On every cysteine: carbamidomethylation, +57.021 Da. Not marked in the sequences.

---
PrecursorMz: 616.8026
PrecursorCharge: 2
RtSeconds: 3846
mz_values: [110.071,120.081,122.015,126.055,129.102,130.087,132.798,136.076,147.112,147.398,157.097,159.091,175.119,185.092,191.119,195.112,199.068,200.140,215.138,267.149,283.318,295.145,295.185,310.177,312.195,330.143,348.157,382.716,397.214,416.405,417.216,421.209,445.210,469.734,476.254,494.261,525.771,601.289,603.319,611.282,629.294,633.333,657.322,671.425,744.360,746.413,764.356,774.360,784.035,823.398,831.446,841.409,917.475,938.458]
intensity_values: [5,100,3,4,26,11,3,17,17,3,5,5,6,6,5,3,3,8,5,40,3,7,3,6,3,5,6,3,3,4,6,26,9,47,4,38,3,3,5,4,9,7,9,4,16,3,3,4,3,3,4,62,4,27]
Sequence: FFPPSYPSYK (0.99)
Precursor error: -0.6 ppm; Matched intensity: 81%; Cleavages seen: 8 of 9; From protein: Lysosomal alpha-glucosidase (GAA, P10253); Organism: Homo sapiens; Termini: one end was not made by the enzyme
Ion assignments: immonium F = 120.08; y1-H2O = 129.10; y1-NH3 = 130.09; immonium Y = 136.08; y1 = 147.11; int. PS-CO = 157.10; int. PS = 185.09; int. PP = 195.11; a2 = 267.15; b2 = 295.15; y2 = 310.18; int. PSY-H2O = 330.14; int. PSY = 348.16; y3 = 397.21; y7++ = 421.21; int. PPSY = 445.21; y8++ = 469.73; y4-H2O = 476.25; y4 = 494.26; int. PPSYPS = 629.29; y5 = 657.32; y6 = 744.36; y7-H2O = 823.40; y7 = 841.41; y8 = 938.46

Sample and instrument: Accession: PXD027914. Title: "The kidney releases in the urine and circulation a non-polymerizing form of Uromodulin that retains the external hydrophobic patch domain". The sample is from Homo sapiens. Conditions of this sample: material: urine; method: Orbitrap Exploris 480, FAIMS 3 compensation voltages, 180 min gradient. Proteins were cut into peptides with trypsin. Fragmentation technique: HCD.